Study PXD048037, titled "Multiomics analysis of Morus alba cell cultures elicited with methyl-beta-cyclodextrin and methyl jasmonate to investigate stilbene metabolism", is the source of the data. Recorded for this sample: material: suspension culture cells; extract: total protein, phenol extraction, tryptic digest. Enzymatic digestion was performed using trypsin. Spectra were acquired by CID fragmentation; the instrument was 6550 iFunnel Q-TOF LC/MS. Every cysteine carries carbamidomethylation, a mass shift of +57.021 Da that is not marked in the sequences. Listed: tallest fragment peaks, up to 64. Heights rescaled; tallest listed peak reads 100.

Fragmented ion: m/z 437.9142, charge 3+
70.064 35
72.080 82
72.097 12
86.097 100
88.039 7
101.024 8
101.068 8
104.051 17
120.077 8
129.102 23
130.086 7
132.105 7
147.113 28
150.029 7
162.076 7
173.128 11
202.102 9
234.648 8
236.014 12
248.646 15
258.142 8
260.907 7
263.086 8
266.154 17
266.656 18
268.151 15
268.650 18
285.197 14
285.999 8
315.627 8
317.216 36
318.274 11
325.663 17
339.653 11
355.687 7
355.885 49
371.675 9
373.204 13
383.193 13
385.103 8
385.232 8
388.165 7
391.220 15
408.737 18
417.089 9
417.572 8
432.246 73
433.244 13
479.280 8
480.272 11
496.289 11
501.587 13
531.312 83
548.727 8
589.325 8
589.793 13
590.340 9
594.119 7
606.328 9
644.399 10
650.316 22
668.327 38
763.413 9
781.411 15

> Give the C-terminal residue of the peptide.
Lysine, symbol K.

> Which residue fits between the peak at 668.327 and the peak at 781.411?
Delta = 113.084; match: leucine or isoleucine (L/I) (residue mass 113.084).

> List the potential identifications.
1. ERPIGDLVDGLK 99%

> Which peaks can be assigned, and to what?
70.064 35 imm. P
72.080 82 imm. V
72.097 12 unassigned
86.097 100 imm. L/I
88.039 7 imm. D
101.024 8 unassigned
101.068 8 unassigned
104.051 17 unassigned
120.077 8 unassigned
129.102 23 y1-H2O
130.086 7 y1-NH3
132.105 7 unassigned
147.113 28 y1
150.029 7 unassigned
162.076 7 unassigned
173.128 11 unassigned
202.102 9 unassigned
234.648 8 unassigned
236.014 12 unassigned
248.646 15 b4²⁺
258.142 8 unassigned
260.907 7 unassigned
263.086 8 unassigned
266.154 17 unassigned
266.656 18 unassigned
268.151 15 b5-H2O²⁺
268.650 18 b5-NH3²⁺
285.197 14 unassigned
285.999 8 unassigned
315.627 8 unassigned
317.216 36 y3
318.274 11 unassigned
325.663 17 b6-H2O²⁺
339.653 11 unassigned
355.687 7 unassigned
355.885 49 unassigned
371.675 9 unassigned
373.204 13 unassigned
383.193 13 int. PIGD
385.103 8 unassigned
385.232 8 unassigned
388.165 7 unassigned
391.220 15 b7²⁺
408.737 18 unassigned
417.089 9 unassigned
417.572 8 unassigned
432.246 73 y4
433.244 13 unassigned
479.280 8 unassigned
480.272 11 unassigned
496.289 11 b4
501.587 13 unassigned
531.312 83 y5
548.727 8 unassigned
589.325 8 unassigned
589.793 13 unassigned
590.340 9 unassigned
594.119 7 unassigned
606.328 9 unassigned
644.399 10 y6
650.316 22 b6-H2O
668.327 38 b6
763.413 9 b7-H2O
781.411 15 b7